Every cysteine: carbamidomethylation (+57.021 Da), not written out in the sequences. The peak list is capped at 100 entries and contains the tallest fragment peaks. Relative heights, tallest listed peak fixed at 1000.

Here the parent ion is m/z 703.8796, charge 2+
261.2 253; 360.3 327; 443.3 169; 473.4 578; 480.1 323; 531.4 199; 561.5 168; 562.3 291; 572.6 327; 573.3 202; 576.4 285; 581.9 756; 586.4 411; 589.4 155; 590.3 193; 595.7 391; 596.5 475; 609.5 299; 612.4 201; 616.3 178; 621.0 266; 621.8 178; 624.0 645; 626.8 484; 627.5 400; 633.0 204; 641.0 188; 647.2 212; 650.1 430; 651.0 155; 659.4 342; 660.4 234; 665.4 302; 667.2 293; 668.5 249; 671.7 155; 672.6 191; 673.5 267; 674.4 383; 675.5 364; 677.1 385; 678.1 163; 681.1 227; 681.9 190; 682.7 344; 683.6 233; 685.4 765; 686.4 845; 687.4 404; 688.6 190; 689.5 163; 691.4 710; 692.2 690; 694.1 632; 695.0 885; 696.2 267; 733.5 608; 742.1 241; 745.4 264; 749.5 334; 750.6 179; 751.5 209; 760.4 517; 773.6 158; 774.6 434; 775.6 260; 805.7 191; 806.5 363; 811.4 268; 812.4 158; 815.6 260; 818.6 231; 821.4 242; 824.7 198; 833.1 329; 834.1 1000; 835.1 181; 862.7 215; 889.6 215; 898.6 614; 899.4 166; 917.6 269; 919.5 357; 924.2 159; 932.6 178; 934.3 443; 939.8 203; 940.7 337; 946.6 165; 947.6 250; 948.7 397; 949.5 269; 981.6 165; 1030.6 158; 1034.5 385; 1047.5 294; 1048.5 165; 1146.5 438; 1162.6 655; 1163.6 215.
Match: LMQDWFLLVNK
Confidence: 99%
Alternatives: none close
Modified residues: none
Monoisotopic mass: 1405.7428 Da
Measured neutral mass: 1405.745 Da
Order not fixed by the main ion series: L1-M2, N10-K11
Ions assigned:
261.2: y2
360.3: y3
473.4: y4
581.9: y9++
586.4: y5
674.4: b5
695.0: precursor-H2O++
733.5: y6
821.4: b6
919.5: y7
934.3: b7
1034.5: y8
1047.5: b8
1048.5: b8 iso1
1146.5: b9
1162.6: y9
1163.6: y9 iso1

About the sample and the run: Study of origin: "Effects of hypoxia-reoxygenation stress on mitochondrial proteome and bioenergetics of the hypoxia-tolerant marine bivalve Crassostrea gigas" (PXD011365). Source organism: Magallana gigas. Recorded for this sample: material: gill mitochondria; extract: phosphoprotein-enriched mitochondrial proteins. The sample was digested using trypsin. The fragment scans are low resolution (about ±0.5 m/z).